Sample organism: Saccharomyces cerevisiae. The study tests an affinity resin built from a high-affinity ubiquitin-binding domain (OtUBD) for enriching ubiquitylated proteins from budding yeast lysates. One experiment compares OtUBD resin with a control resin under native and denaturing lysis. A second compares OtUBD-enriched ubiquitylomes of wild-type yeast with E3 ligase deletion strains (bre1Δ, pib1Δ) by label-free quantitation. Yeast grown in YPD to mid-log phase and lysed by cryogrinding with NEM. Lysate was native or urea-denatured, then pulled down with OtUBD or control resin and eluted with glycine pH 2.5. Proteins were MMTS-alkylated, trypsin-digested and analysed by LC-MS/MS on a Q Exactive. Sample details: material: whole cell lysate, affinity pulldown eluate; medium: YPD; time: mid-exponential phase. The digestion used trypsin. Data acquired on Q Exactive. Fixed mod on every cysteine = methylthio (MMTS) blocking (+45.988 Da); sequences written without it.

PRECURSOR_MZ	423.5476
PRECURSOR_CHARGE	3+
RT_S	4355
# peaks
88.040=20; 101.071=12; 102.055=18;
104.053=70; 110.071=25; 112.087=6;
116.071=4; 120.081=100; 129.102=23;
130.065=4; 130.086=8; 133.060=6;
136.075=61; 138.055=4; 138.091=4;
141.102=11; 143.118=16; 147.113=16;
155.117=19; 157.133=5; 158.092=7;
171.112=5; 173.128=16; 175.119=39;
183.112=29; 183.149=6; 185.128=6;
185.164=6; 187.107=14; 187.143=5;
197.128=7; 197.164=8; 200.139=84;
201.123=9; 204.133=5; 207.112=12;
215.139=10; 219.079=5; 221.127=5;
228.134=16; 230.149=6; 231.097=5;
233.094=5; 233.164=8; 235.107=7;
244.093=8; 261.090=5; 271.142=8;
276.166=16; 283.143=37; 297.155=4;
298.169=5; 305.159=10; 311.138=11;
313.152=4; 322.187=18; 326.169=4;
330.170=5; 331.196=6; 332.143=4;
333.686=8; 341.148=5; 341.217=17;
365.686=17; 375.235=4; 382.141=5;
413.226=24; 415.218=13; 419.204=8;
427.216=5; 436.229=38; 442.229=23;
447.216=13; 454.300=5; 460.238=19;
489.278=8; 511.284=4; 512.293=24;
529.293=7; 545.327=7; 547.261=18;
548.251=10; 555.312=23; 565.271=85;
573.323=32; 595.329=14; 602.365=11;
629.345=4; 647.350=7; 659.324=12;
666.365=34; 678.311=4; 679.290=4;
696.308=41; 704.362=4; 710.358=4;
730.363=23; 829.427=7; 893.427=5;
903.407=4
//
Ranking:
1. KTETLMENFR [0.99]
Mods: none
Intensity explained: 43%
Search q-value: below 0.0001
From protein: RuvB-like protein 1 (RVB1, Q03940)
Location: 117-126
Protein's organism: Saccharomyces cerevisiae
Neutral mass: 1267.621 Da
Matched peaks: 102.055 = imm(E) | 104.053 = imm(M) | 112.087 = imm(R-NH3) | 120.081 = imm(F) | 158.092 = y1-NH3 | 175.119 = y1 | 187.143 = int. TL-CO | 197.128 = int. TL-H2O | 215.139 = int. TL | 230.149 = b2 | 231.097 = int. TE | 233.094 = int. ME-CO | 244.093 = int. EN | 261.090 = int. ME | 305.159 = y2-NH3 | 322.187 = y2 | 331.196 = a3 | 332.143 = int. TET | 419.204 = y3-NH3 | 436.229 = y3 | 442.229 = b4-H2O | 447.216 = y7-NH3²⁺ | 460.238 = b4 | 545.327 = a5 | 547.261 = y4-H2O | 555.312 = b5-H2O | 565.271 = y4 | 573.323 = b5 | 679.290 = y5-NH3 | 696.308 = y5 | 704.362 = b6